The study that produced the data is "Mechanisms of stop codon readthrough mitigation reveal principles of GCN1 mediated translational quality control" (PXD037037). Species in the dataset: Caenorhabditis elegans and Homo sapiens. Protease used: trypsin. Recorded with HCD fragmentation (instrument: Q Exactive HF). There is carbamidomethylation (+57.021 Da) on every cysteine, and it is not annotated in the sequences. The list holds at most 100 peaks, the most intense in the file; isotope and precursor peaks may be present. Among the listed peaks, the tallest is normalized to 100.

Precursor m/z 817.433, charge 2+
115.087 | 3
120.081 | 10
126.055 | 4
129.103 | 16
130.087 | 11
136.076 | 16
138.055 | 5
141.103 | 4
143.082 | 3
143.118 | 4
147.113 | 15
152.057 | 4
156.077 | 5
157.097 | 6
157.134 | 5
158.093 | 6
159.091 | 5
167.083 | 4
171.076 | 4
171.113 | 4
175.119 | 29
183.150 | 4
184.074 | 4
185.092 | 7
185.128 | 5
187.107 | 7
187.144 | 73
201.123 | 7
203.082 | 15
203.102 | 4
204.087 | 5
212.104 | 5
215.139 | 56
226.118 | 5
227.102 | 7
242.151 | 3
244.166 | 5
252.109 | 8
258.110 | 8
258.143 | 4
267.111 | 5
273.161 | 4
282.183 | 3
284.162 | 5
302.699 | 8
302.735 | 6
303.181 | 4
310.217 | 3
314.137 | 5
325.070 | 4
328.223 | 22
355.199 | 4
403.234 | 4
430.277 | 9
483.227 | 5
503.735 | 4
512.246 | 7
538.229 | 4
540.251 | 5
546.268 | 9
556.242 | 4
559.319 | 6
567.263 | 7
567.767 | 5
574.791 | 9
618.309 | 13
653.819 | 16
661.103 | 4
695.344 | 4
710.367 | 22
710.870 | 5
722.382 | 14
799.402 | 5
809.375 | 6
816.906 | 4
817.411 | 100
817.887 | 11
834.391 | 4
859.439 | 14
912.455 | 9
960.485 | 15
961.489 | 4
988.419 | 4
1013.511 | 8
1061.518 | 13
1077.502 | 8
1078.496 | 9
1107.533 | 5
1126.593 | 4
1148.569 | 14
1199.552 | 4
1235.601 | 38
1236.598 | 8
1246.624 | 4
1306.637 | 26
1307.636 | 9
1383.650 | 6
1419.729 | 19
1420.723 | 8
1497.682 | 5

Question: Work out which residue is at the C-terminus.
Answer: The residue is arginine (R).

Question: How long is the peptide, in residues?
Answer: Its length is 15 residues.

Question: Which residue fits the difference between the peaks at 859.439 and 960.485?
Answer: Gap: 101.046 | Match: threonine (T) | Residue mass: 101.048

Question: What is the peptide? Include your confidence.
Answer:
1. TILASSTTHYEGVVR, probability 99%

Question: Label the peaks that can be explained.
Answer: int. GV-CO at 129.103 | imm. Y at 136.076 | int. GV at 157.097 | int. LA-CO at 157.134 | y1-NH3+ at 158.093 | y1+ at 175.119 | int. TT-H2O at 185.092 | int. LA at 185.128 | a2+ at 187.144 | int. TT at 203.102 | b2+ at 215.139 | b3-H2O+ at 310.217 | b3+ at 328.223 | y4+ at 430.277 | y5+ at 559.319 | y10++ at 574.791 | y11++ at 618.309 | y12++ at 653.819 | y13++ at 710.367 | y13++ iso1 at 710.870 | y6+ at 722.382 | y7+ at 859.439 | y8+ at 960.485 | y8+ iso1 at 961.489 | y10+ at 1148.569 | y11+ at 1235.601 | y11+ iso1 at 1236.598 | y12+ at 1306.637 | y12+ iso1 at 1307.636 | y13+ at 1419.729 | y13+ iso1 at 1420.723